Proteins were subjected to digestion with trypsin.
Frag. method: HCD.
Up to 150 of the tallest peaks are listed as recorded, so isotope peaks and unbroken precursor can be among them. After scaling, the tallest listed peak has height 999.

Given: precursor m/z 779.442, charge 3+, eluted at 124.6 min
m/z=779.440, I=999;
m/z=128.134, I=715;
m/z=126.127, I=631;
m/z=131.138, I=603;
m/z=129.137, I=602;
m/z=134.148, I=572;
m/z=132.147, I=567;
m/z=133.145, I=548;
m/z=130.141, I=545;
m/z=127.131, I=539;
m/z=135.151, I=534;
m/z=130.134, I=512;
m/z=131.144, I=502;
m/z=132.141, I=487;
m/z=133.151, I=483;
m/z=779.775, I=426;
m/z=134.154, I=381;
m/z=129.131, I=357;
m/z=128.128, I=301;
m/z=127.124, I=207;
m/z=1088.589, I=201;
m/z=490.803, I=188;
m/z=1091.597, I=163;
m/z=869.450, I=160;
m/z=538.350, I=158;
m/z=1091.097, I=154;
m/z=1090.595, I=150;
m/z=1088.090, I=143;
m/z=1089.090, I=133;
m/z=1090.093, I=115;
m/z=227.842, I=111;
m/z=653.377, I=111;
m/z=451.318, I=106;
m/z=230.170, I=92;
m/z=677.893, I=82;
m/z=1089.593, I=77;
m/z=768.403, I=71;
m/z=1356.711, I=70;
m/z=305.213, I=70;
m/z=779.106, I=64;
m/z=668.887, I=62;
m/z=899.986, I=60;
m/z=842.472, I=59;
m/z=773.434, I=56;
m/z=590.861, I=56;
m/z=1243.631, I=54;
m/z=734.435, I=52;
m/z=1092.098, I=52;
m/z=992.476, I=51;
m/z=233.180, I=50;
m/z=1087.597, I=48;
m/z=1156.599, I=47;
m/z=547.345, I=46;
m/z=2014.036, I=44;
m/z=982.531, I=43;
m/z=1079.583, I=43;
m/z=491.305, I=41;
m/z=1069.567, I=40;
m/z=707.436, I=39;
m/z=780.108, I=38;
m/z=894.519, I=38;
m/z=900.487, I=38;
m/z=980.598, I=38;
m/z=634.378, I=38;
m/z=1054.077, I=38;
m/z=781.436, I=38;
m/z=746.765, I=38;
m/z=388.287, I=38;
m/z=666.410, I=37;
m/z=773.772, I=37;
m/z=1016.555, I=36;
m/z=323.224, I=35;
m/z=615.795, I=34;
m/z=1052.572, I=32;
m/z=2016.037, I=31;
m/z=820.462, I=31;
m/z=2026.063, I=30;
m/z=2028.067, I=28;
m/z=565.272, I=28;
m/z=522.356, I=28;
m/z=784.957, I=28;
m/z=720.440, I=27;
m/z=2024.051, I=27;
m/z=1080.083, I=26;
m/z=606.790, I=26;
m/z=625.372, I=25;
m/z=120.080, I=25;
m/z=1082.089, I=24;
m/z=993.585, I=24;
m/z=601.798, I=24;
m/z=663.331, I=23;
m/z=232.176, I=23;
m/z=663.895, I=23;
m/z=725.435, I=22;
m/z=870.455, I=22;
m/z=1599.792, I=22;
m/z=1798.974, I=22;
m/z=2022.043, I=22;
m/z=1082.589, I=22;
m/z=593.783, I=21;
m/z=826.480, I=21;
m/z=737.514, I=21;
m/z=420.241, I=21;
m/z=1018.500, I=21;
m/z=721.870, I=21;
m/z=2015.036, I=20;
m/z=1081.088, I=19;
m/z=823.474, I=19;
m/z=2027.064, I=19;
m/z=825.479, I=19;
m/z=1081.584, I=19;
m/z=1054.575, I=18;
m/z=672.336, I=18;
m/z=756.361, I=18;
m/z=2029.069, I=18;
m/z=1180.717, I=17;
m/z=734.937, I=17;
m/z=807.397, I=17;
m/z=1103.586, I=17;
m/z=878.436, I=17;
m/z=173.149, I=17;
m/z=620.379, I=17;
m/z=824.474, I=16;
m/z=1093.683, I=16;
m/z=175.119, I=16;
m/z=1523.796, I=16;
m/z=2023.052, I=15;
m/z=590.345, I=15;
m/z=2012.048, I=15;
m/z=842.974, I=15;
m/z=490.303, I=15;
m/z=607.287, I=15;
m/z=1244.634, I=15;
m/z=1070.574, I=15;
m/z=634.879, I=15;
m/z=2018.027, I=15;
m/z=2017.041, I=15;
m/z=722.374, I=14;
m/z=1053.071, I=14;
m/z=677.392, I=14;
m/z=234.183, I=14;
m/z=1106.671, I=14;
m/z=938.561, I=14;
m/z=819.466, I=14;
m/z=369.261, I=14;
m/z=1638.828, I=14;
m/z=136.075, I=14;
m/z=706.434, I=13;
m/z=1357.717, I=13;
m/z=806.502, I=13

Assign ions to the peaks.
779.440 is p^3; 128.134 is reporter ion; 126.127 is reporter ion; 131.138 is reporter ion; 129.137 is reporter ion; 134.148 is reporter ion; 132.147 is reporter ion; 133.145 is reporter ion; 130.141 is reporter ion; 127.131 is reporter ion; 135.151 is reporter ion; 130.134 is reporter ion; 131.144 is reporter ion; 132.141 is reporter ion; 133.151 is reporter ion; 779.775 is p^3 M+1; 134.154 is reporter ion; 129.131 is reporter ion; 128.128 is reporter ion; 127.124 is reporter ion; 490.803 is b3^2; 869.450 is y5; 538.350 is y2; 653.377 is y3; 451.318 is y1; 677.893 is b7^2; 768.403 is y4; 1356.711 is y10; 305.213 is whole tag; 668.887 is b7-18^2; 899.986 is b11^2; 842.472 is b10^2; 773.434 is p-18^3; 590.861 is b5^2; 1243.631 is y9; 734.435 is b8^2; 1156.599 is y8; 547.345 is b4^2; 982.531 is y6; 491.305 is b3^2 M+1; 1069.567 is y7; 780.108 is p^3 M+2; 900.487 is b11^2 M+1; 980.598 is b3; 634.378 is b6^2; 773.772 is p-18^3 M+1; 784.957 is b9^2; 625.372 is b6-18^2; 725.435 is b8-18^2; 870.455 is y5 M+1; 1599.792 is y12; 1798.974 is b11; 737.514 is b1; 1180.717 is b5; 734.937 is b8^2 M+1; 1093.683 is b4; 842.974 is b10^2 M+1; 1244.634 is y9 M+1; 1070.574 is y7 M+1; 634.879 is b6^2 M+1; 369.261 is b1^2; 1357.717 is y10 M+1

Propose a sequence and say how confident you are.
[+304.2071]-K[+304.2071]QDLSSSLTDDSK[+304.2071] - 0.99

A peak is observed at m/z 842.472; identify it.
The identity of the m/z 842.472 peak is b10^2: the first 10 residues (KQDLSSSLTD), charge 2+.

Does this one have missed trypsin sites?
1 in total, after K1.